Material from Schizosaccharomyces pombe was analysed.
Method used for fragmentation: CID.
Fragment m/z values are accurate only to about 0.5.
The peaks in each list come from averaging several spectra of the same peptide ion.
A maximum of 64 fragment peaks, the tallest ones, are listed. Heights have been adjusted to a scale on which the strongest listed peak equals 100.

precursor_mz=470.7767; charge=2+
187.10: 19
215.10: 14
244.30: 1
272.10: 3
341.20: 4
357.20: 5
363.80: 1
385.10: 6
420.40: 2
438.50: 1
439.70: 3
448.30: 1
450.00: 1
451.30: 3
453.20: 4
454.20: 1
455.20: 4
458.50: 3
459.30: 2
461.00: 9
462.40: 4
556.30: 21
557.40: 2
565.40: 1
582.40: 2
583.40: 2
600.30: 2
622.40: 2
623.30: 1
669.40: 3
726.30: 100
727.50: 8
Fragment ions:
- y3 +PPK, 341.20
- y4 +N, 455.20
- y5 +T, 556.30
- y7 +GI, 726.30
- b2 +TL, 215.10
- b3 +G, 272.10
- b4 +I, 385.10
- b6 +TN, 600.30
- a2, 187.10
- a4, 357.20
- y5 isotope, 557.40
Call: TLGITNPPK
Probability: 0.99
Runners-up: -
Modifications: none
Calculated mass: 939.5389 Da
From protein: Cardiolipin synthase (CMP-forming) / mitochondrial hydrolase fusion protein (crd1, O13899)
Protein's organism: Schizosaccharomyces pombe